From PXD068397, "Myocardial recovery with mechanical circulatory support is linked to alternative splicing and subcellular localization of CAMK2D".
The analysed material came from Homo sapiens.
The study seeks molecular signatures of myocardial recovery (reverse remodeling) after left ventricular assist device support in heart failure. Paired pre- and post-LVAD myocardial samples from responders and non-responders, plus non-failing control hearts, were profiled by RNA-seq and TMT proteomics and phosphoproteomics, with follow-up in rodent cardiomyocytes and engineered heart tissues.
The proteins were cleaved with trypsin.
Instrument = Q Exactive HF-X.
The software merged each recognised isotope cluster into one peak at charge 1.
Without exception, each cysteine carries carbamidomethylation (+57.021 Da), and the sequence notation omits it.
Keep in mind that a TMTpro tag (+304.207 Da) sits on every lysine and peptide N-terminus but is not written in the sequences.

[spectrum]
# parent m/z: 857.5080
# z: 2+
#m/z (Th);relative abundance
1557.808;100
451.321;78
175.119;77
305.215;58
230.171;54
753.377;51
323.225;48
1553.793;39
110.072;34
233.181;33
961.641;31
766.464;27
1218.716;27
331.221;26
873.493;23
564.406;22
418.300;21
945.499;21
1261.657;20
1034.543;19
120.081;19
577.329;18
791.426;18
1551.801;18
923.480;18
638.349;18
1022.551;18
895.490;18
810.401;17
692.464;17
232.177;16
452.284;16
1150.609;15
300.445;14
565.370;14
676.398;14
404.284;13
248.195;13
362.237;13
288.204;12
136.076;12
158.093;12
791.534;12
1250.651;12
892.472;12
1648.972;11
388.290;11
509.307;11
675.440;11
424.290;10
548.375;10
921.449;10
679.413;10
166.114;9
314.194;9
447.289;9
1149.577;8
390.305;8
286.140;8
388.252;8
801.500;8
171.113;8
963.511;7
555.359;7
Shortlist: {"GFEDGIVQLK": "99%"}
Mods: only the fixed ones; Precursor mass error: +3.3 ppm; Explained intensity: 32%
Peak annotations: 120.081 -> imm F, 286.140 -> internal DGI, 305.215 -> cleaved tag, 362.237 -> b1, 451.321 -> y1, 509.307 -> b2, 564.406 -> y2, 638.349 -> b3, 675.440 -> y3-NH3, 692.464 -> y3, 753.377 -> b4, 791.534 -> y4, 810.401 -> b5, 895.490 -> a6, 923.480 -> b6, 961.641 -> y6, 1022.551 -> b7, 1150.609 -> b8